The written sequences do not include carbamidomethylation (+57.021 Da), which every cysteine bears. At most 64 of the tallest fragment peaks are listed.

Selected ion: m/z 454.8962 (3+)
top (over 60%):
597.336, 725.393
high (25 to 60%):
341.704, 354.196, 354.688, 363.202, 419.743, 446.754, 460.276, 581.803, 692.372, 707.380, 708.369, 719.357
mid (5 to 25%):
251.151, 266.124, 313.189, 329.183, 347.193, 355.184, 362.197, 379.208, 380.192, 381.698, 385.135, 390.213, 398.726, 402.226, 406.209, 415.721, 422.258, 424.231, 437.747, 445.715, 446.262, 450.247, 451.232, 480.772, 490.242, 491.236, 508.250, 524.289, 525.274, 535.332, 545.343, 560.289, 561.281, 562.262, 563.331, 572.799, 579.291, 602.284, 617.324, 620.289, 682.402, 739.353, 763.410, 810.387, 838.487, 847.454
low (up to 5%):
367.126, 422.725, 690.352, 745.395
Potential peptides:
1) EAN[Deamidated]SLKVEEGTGK, very strong, 99%
Modified residues: deamidation on N3
Calculated monoisotopic mass: 1361.6674 Da
Taxon: Myxococcus xanthus
Labelled peaks:
581.80 → y11++
719.36 → y7
620.29 → y6
424.23 → y8++
524.29 → y10++
480.77 → y9++
572.80 → y11-H2O++
617.32 → y12++
385.14 → b4-H2O
847.45 → y8
602.28 → y6-H2O
415.72 → y8-NH3++

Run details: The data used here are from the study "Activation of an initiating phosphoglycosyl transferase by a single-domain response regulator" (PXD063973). Taxonomy: Myxococcus xanthus DK 1622. Cells grown exponentially in 1% CTT broth; whole-cell SLS lysis, trypsin digest and DIA, or biotin labelling, streptavidin pull-down and on-bead digest with DDA; nanoLC C18, Orbitrap Exploris 480, HCD. The proteins were cleaved with trypsin. Run on Orbitrap Exploris 480, fragmented with HCD.